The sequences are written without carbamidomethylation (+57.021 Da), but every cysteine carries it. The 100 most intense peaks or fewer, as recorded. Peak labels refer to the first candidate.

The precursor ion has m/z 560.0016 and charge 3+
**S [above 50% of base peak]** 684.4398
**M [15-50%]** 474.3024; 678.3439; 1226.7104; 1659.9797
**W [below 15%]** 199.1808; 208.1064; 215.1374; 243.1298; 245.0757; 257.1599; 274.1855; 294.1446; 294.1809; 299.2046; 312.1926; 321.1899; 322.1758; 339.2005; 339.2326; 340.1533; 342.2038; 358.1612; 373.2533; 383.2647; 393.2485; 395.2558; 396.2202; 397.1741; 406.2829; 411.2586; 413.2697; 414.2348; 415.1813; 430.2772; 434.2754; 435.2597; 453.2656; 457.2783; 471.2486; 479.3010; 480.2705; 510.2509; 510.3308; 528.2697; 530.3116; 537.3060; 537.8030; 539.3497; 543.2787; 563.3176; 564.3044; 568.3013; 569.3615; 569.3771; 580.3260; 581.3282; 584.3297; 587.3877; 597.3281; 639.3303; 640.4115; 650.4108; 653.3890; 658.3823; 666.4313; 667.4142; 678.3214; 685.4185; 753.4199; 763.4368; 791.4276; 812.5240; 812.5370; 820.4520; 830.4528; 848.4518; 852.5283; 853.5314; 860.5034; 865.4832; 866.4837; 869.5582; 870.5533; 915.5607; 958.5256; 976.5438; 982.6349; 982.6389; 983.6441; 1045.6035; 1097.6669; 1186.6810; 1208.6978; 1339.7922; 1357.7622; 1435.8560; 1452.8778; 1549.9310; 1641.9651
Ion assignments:
274.19 → y2 +VR
373.25 → y3 +V
474.30 → y4 +T
587.39 → y5 +L
684.44 → y6 +P
812.54 → y7 +K
869.56 → y8 +G
982.64 → y9 +L
1097.67 → y10 +D
1226.71 → y11 +E
1339.79 → y12 +I
1452.88 → y13 +L
1549.93 → y14 +P
339.20 → b3 +QPL
257.16 → y2-NH3
457.28 → y4-NH3
569.38 → y5-H2O
666.43 → y6-H2O
667.41 → y6-NH3
852.53 → y8-NH3
1208.70 → y11-H2O
1435.86 → y13-NH3
208.11 → b2-H2O
321.19 → b3-H2O
322.18 → b3-NH3
434.28 → b4-H2O
435.26 → b4-NH3
563.32 → b5-H2O
564.30 → b5-NH3
678.34 → b6-H2O
791.43 → b7-H2O
848.45 → b8-H2O
976.54 → b9-H2O
537.31 → b10-H2O++
1186.68 → b11-H2O
215.14 → internal LT
245.08 → internal ED
294.18 → internal PLT-H2O
312.19 → internal PLT
358.16 → internal IED
411.26 → internal PLTV
414.23 → internal DLGK
415.18 → internal EDLG
510.33 → internal PLTVV
568.30 → internal PLIED
537.80 → b10-H2O++ isotope
853.53 → y8-NH3 isotope
983.64 → y9 isotope
Best candidate: QPLIEDLGKPLTVVR (prob. 0.99)
Modifications: none; Elemental formula: C76H132N20O22; Calculated mass: 1676.9825 Da; Matched intensity: 81%; Bonds covered: 13 of 14; Protein match: Lysine--tRNA ligase (lysS, B8GXH3); Organism: Caulobacter vibrioides; Measured neutral mass: 1676.983 Da; Order not shown by the fragments: V14-R15

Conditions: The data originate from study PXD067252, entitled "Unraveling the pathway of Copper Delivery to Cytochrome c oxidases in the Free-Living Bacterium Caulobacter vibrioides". The biological material was derived from Caulobacter vibrioides NA1000. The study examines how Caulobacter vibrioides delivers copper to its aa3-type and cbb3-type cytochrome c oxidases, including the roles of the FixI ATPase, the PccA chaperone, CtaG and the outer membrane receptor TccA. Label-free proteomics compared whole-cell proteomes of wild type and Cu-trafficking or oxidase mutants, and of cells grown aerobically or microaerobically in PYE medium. Conditions of this sample: strain: NA1000; material: whole cells. The enzyme used for digestion was trypsin. Instrument used: timsTOF Pro.